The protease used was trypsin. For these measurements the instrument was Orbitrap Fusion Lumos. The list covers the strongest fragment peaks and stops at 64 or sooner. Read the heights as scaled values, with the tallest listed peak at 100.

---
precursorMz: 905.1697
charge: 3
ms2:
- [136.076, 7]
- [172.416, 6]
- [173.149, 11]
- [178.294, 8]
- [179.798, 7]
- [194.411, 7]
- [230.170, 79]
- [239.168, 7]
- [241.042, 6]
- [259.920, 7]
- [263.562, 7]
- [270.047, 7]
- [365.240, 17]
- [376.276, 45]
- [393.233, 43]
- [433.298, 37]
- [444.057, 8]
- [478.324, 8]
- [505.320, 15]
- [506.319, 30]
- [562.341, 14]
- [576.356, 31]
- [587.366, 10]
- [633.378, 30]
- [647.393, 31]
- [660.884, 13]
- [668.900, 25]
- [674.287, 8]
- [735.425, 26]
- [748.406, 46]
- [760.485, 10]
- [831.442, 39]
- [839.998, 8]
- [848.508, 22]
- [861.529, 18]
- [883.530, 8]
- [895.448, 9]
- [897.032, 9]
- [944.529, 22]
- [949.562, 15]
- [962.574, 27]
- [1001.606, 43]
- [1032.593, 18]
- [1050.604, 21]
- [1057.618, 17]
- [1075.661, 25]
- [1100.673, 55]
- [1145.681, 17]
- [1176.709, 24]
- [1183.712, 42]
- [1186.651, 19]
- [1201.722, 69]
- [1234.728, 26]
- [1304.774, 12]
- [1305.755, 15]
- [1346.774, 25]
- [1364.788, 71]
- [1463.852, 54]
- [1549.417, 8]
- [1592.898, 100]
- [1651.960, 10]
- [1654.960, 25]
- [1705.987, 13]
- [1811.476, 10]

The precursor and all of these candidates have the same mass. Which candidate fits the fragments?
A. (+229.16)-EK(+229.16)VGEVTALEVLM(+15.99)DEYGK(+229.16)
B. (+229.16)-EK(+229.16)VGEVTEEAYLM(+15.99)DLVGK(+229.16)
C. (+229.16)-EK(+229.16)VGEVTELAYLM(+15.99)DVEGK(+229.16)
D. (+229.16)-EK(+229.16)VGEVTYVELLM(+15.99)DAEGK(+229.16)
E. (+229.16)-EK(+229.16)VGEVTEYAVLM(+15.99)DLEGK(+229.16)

Answer: D, (+229.16)-EK(+229.16)VGEVTYVELLM(+15.99)DAEGK(+229.16). Looking at matched b and y ions, we get 5 for A, 6 for B, 6 for C, 13 for D and 6 for E.

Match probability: 0.99
Fragment assignments: y1 (376.276) | y2 (433.298) | y3 (562.341) | y4 (633.378) | y5 (748.406) | y6 (895.448) | b5 (1001.606) | b6 (1100.673) | b7 (1201.722) | b8 (1364.788) | b9 (1463.852) | b10 (1592.898) | b11 (1705.987) | y6-CH4SO (831.442) | y7-CH4SO (944.529) | y8-CH4SO (1057.618) | y9-CH4SO (1186.651) | b7-H2O (1183.712) | b8-H2O (1346.774) | imm(Y) (136.076) | cleaved tag (230.170)